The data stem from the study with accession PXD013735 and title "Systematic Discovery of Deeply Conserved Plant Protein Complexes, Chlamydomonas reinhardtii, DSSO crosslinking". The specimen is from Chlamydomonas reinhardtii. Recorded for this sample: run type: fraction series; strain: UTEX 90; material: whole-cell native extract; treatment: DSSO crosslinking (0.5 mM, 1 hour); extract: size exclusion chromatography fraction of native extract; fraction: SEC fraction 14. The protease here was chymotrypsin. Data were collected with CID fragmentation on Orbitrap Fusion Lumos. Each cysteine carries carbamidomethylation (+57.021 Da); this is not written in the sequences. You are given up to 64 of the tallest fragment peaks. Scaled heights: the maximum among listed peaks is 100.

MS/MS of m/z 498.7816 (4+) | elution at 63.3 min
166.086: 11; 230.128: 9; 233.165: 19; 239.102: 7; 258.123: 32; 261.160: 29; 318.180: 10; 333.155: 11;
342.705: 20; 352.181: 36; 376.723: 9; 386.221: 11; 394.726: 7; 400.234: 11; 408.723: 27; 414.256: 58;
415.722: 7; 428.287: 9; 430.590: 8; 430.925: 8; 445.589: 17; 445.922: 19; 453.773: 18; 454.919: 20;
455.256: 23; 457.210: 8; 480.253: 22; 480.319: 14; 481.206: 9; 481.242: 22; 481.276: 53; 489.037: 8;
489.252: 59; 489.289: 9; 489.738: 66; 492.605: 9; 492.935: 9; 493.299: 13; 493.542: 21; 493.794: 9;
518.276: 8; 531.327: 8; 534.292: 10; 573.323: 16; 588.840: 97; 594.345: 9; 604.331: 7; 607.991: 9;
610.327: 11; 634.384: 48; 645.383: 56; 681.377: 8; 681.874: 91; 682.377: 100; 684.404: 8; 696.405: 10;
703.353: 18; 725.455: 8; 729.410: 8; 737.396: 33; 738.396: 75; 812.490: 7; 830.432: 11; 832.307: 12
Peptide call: TRIM[+15.9949]GQIN[+0.9840]GAGLIKRSLF
Confidence: 85%
Not ruled out: something else (15%)
Theoretical neutral mass: 1991.0986 Da | Matched intensity: 22% | Protein match: Long-chain-fatty-acid--CoA ligase (CHLRE_13g566650v5, A0A2K3CZB0) | Location: 332-349 | Protein's organism: Chlamydomonas reinhardtii | Residues the ladder does not order: T1-M4, G5-Q6, G9-L17
Annotated peaks:
166.086  y1
531.327  y10++
588.840  y11++
645.383  y12++
430.590  y12+++
518.276  b4
703.353  b6
352.181  b6++
408.723  b7++
261.160  y2-H2O
729.410  y14-NH3++
430.925  y12+++ iso1